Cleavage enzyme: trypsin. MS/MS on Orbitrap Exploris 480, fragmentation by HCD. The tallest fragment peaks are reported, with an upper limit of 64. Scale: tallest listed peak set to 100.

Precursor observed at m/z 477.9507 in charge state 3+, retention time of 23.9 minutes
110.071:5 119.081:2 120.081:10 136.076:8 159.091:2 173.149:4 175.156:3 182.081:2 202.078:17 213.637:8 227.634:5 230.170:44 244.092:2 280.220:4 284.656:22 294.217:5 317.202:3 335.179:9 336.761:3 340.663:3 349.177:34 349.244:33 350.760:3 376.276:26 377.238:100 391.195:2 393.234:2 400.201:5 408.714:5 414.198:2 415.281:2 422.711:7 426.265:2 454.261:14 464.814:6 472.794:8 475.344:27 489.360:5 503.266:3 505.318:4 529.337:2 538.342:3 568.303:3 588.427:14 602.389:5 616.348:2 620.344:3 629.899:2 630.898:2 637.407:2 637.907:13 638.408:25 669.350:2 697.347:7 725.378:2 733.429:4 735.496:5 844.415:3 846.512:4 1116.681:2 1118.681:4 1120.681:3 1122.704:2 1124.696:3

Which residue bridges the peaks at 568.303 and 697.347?
Measured gap 129.044 versus residue mass 129.043: a match to glutamate (E).

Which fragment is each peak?
- y1 +K[TMT6plex], 376.276
- y2 +V, 475.344
- y3 +L, 588.427
- y4 +F, 735.496
- b1 +[TMT6plex]-S, 317.202
- b2 +H, 454.261
- b2++, 227.634
- b3 +N, 568.303
- b3++, 284.656
- b4 +E, 697.347
- b4++, 349.177
- b5 +F, 844.415
- b5++, 422.711
- b4-NH3++, 340.663
- b5-NH3++, 414.198
- a2, 426.265
- a4, 669.350
- imm H, 110.071
- imm F, 120.081
- tag ion, 230.170

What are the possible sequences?
[TMT6plex]-SHNEFLVK[TMT6plex]
Certainty: confident

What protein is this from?
non-specific protein-tyrosine kinase (EU348_12755, A0A411DNQ4, Chryseobacterium indologenes), residues 111 to 118; the same sequence is also encoded elsewhere (other genes: 2).

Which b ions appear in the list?
b1, b2, b3, b4 and b5.